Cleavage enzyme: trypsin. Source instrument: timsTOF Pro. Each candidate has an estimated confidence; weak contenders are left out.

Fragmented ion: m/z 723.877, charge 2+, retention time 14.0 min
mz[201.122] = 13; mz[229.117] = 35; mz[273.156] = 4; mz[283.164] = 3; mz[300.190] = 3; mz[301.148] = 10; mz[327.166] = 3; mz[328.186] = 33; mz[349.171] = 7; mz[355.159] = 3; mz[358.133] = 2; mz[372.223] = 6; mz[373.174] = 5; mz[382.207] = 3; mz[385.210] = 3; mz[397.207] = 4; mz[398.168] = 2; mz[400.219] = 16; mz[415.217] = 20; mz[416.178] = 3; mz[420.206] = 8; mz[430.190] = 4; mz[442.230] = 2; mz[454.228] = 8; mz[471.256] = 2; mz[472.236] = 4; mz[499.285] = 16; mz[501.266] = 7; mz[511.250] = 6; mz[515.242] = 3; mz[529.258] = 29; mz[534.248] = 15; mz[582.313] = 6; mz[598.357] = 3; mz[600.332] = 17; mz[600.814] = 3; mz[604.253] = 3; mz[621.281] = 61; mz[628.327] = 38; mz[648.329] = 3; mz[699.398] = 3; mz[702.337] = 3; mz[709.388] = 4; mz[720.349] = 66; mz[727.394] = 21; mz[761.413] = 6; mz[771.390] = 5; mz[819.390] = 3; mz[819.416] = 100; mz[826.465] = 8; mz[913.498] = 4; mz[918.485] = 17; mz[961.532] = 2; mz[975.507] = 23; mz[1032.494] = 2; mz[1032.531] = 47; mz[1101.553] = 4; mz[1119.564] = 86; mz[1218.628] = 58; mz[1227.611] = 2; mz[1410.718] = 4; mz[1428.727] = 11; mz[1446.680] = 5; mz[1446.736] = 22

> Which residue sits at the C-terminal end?
That is lysine (K).

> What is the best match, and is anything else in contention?
DLVSGGVVVSNASDK - 99%

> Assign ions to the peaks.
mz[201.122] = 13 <a2>; mz[229.117] = 35 <b2>; mz[273.156] = 4 <none>; mz[283.164] = 3 <none>; mz[300.190] = 3 <a3>; mz[301.148] = 10 <int VSN>; mz[327.166] = 3 <none>; mz[328.186] = 33 <b3>; mz[349.171] = 7 <y3>; mz[355.159] = 3 <none>; mz[358.133] = 2 <none>; mz[372.223] = 6 <none>; mz[373.174] = 5 <none>; mz[382.207] = 3 <none>; mz[385.210] = 3 <none>; mz[397.207] = 4 <b4-H2O>; mz[398.168] = 2 <none>; mz[400.219] = 16 <int VVSN>; mz[415.217] = 20 <b4>; mz[416.178] = 3 <none>; mz[420.206] = 8 <y4>; mz[430.190] = 4 <none>; mz[442.230] = 2 <none>; mz[454.228] = 8 <b5-H2O>; mz[471.256] = 2 <none>; mz[472.236] = 4 <b5>; mz[499.285] = 16 <none>; mz[501.266] = 7 <a6>; mz[511.250] = 6 <b6-H2O>; mz[515.242] = 3 <none>; mz[529.258] = 29 <b6>; mz[534.248] = 15 <y5>; mz[582.313] = 6 <none>; mz[598.357] = 3 <none>; mz[600.332] = 17 <a7>; mz[600.814] = 3 <y13-H2O^2>; mz[604.253] = 3 <y6-NH3>; mz[621.281] = 61 <y6>; mz[628.327] = 38 <b7>; mz[648.329] = 3 <none>; mz[699.398] = 3 <a8>; mz[702.337] = 3 <y7-H2O>; mz[709.388] = 4 <b8-H2O>; mz[720.349] = 66 <y7>; mz[727.394] = 21 <b8>; mz[761.413] = 6 <none>; mz[771.390] = 5 <none>; mz[819.390] = 3 <none>; mz[819.416] = 100 <y8>; mz[826.465] = 8 <b9>; mz[913.498] = 4 <b10>; mz[918.485] = 17 <y9>; mz[961.532] = 2 <none>; mz[975.507] = 23 <y10>; mz[1032.494] = 2 <none>; mz[1032.531] = 47 <y11>; mz[1101.553] = 4 <y12-H2O>; mz[1119.564] = 86 <y12>; mz[1218.628] = 58 <y13>; mz[1227.611] = 2 <none>; mz[1410.718] = 4 <none>; mz[1428.727] = 11 <none>; mz[1446.680] = 5 <none>; mz[1446.736] = 22 <precursor>

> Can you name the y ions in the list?
y3, y4, y5, y6, y7, y8, y9, y10, y11, y12 and y13.

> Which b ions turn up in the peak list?
b2, b3, b4, b5, b6, b7, b8, b9 and b10.

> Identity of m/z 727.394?
Peak at m/z 727.394, assigned b8: the first 8 residues (DLVSGGVV), charge 1+.